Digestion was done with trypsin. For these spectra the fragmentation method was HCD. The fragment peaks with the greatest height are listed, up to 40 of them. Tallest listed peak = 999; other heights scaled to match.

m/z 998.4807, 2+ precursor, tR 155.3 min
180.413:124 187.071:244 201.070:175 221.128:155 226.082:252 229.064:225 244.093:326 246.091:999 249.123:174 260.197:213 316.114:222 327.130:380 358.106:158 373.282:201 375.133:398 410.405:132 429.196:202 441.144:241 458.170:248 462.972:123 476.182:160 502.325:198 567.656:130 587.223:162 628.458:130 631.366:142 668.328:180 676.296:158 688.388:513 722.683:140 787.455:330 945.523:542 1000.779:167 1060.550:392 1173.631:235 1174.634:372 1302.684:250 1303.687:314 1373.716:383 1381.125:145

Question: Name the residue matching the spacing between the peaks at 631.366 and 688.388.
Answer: Difference 57.022, in line with glycine (G) (residue mass 57.021).

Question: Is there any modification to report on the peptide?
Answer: No.

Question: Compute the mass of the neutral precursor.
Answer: The expression (m/z − 1.00728) × 2 evaluates to 1994.947 Da.

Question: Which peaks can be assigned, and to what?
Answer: 187.07 = internal-GE | 221.13 = internal-TF-CO | 226.08 = internal-NE-H2O | 229.06 = b2-NH3 | 244.09 = internal-NE | 246.09 = b2 | 249.12 = internal-TF | 260.20 = y2 | 316.11 = internal-GEE | 358.11 = b3-NH3 | 373.28 = y3 | 375.13 = b3 | 429.20 = internal-AELD | 458.17 = b4-H2O | 476.18 = b4 | 502.33 = y4 | 631.37 = y5 | 688.39 = y6 | 787.46 = y7 | 945.52 = y9 | 1060.55 = y10 | 1173.63 = y11 | 1302.68 = y12 | 1303.69 = y12 M+1 | 1373.72 = y13

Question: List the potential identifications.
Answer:
  MNETFAELDGTVGEELLK, probability 99%